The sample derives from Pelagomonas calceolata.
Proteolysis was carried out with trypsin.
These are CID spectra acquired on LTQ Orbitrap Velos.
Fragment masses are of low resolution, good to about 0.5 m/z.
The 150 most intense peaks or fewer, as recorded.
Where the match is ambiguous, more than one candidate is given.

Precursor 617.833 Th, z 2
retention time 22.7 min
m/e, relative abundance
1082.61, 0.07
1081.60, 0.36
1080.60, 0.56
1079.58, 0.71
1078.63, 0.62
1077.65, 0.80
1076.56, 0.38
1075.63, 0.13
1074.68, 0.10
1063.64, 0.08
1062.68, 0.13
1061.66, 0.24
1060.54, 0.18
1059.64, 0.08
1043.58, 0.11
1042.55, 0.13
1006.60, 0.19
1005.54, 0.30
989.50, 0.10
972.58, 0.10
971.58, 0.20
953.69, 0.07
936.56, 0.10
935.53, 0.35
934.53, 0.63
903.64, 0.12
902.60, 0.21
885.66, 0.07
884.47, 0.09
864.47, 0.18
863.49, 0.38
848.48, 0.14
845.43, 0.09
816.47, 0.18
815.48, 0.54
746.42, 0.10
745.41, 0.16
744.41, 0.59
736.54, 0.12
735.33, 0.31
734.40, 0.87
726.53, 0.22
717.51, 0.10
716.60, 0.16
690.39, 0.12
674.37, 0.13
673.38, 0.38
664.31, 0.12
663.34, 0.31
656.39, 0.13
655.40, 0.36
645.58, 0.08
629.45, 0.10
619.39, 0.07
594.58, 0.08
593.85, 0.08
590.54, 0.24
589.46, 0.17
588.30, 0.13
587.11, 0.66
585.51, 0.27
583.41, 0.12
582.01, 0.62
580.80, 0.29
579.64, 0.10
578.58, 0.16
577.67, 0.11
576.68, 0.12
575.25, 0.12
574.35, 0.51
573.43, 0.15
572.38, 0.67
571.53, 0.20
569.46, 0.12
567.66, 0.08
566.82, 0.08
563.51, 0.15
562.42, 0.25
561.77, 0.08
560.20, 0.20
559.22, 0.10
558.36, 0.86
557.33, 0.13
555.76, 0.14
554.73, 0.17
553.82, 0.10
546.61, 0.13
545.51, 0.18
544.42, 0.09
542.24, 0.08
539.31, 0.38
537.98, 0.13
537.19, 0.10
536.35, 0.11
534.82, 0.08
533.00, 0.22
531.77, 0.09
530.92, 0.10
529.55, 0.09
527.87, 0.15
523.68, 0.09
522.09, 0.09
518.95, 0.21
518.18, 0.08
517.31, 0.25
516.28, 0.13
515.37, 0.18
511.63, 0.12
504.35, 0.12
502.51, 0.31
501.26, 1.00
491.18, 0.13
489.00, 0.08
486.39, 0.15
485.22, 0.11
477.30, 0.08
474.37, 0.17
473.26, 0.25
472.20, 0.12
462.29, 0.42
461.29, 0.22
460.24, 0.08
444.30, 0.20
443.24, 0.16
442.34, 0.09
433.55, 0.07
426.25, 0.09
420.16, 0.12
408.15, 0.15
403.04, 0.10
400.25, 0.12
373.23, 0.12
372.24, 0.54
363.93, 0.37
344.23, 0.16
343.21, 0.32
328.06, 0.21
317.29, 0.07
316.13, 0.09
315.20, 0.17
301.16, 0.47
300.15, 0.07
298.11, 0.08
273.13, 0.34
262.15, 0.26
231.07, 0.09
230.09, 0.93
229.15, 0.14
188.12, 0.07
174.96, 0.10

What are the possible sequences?
[+229.1629]-AAEATAASSAR
Probability: 99%

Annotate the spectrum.
229.15: y2-NH3
273.13: a1
301.16: b1
315.20: y3-H2O
372.24: b2
373.23: b2 iso1
420.16: y4
473.26: a3 or y5-H2O
491.18: y5
501.26: b3
572.38: b4
573.43: b4 iso1
655.40: b5-H2O
656.39: b5-H2O iso1
663.34: y7
664.31: y7 iso1
673.38: b5
674.37: b5 iso1
734.40: y8
735.33: y8 iso1
744.41: b6
745.41: b6 iso1
815.48: b7
816.47: b7 iso1
845.43: y9-H2O
863.49: y9
864.47: y9 iso1
884.47: b8-H2O
934.53: y10
935.53: y10 iso1
989.50: b9
1042.55: b10-H2O
1060.54: b10

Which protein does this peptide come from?
Uncharacterized protein (PECAL_2P15560, A0A8J2SIB3), residues 142 to 152.

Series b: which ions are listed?
b1, b2, b3, b4, b5, b6, b7, b9 and b10.